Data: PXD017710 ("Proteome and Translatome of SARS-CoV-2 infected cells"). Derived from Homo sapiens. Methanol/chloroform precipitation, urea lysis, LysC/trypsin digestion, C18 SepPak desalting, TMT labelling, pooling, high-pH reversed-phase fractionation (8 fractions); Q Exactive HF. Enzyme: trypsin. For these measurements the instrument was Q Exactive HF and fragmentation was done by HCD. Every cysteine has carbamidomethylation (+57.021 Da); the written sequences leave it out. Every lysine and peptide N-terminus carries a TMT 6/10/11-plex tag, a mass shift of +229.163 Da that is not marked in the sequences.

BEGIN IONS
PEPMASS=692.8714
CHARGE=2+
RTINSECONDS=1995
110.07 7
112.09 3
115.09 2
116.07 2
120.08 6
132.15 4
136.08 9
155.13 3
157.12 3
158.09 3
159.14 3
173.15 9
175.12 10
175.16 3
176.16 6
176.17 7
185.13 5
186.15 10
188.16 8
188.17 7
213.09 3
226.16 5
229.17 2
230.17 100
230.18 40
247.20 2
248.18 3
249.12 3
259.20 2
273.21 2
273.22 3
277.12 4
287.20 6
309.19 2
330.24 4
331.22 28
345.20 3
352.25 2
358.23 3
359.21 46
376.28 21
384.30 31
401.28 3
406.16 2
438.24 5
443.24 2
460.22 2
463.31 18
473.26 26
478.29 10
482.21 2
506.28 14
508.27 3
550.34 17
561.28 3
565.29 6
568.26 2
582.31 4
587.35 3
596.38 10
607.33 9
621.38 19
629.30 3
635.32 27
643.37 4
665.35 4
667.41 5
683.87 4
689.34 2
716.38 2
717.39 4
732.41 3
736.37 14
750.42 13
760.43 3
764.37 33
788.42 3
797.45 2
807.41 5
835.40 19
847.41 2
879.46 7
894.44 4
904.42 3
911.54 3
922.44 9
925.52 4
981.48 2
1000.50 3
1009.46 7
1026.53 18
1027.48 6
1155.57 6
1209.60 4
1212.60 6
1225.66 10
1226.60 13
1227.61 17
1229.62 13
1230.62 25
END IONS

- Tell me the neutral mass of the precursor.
  1383.728 Da, where the mass equals 2 times (m/z − 1.00728).

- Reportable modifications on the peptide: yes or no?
  Negative.

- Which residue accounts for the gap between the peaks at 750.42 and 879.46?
  The gap equals 129.04 and corresponds to glutamate (E), which has a residue mass of 129.04.

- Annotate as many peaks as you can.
  376.28 = y1+ +K; 463.31 = y2+ +S; 550.34 = y3+ +S; 621.38 = y4+ +A; 750.42 = y5+ +E; 879.46 = y6+ +E; 1026.53 = y7+ +F; 359.21 = b1+ +E; 506.28 = b2+ +F; 635.32 = b3+ +E; 764.37 = b4+ +E; 835.40 = b5+ +A; 922.44 = b6+ +S; 1009.46 = b7+ +S; 732.41 = y5-H2O+; 904.42 = b6-H2O+; 331.22 = a1+; 478.29 = a2+; 607.33 = a3+; 736.37 = a4+; 807.41 = a5+; 894.44 = a6+; 981.48 = a7+; 683.87 = p-H2O++; 406.16 = FEE internal; 120.08 = imm. F; 230.17 = whole tag

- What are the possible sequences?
  EFEEASSK
Probability correct: 99%
Alternative assignments: none

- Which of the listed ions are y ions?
  y1, y2, y3, y4, y5, y6 and y7.

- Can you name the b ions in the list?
  b1, b2, b3, b4, b5, b6 and b7.

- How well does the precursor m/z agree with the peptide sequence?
  The theoretical m/z is 692.8717, which gives an error of -0.4 ppm.